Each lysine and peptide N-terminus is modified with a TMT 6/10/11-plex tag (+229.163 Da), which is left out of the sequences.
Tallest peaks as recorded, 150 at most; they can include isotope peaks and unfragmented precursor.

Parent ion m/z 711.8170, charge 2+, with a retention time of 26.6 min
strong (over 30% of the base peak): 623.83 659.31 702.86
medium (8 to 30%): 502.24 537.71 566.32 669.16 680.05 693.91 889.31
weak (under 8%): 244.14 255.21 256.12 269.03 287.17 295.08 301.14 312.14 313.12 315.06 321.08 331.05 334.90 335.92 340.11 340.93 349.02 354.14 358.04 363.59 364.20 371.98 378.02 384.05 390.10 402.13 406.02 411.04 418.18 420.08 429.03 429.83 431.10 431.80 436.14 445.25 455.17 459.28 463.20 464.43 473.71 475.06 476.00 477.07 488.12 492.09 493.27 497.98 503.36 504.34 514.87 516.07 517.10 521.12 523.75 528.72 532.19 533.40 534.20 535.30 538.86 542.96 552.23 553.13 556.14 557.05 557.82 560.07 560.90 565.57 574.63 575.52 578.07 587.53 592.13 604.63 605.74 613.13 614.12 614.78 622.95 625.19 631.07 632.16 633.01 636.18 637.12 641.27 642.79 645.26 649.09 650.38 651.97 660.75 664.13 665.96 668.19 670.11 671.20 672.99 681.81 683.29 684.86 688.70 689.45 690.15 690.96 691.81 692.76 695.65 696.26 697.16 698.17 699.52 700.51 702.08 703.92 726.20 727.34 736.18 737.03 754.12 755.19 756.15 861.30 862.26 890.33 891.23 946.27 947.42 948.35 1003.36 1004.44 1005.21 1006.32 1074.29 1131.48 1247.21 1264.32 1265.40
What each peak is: 445.25 [b7(2+)], 473.71 [b8(2+)], 502.24 [b9(2+)], 516.07 [y7-H2O], 517.10 [y7-H2O iso1], 532.19 [b4], 534.20 [y7], 535.30 [y7 iso1], 537.71 [b10(2+)], 566.32 [b11(2+)], 623.83 [b12(2+)], 641.27 [a5], 659.31 [b13(2+)], 669.16 [b5], 670.11 [b5 iso1], 697.16 [y8], 698.17 [y8 iso1], 702.86 [precursor-H2O(2+)], 726.20 [b6], 727.34 [b6 iso1], 754.12 [y9], 755.19 [y9 iso1], 889.31 [b7], 890.33 [b7 iso1], 946.27 [b8], 947.42 [b8 iso1], 1003.36 [b9], 1004.44 [b9 iso1]
Proposed peptide: GMGGHGYGGAGDAS [99%]
PTMs: only the fixed ones
Chemical formula: C55[13C]4H88N17[15N]O21S
Theoretical neutral mass: 1421.6197 Da
Matched intensity: 72%
Backbone bonds with an ion: 10 of 13
Protein: Heterogeneous nuclear ribonucleoprotein H3 (HNRNPH3, P31942)
Taxon: Homo sapiens
Observed mass: 1421.619 Da

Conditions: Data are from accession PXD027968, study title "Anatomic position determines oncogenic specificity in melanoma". Origin (species): Homo sapiens. Enzymatic digestion was performed using trypsin. Tandem mass spectra were obtained on Orbitrap Fusion Lumos by means of CID fragmentation. Expect fragment mass errors of up to 0.5 m/z.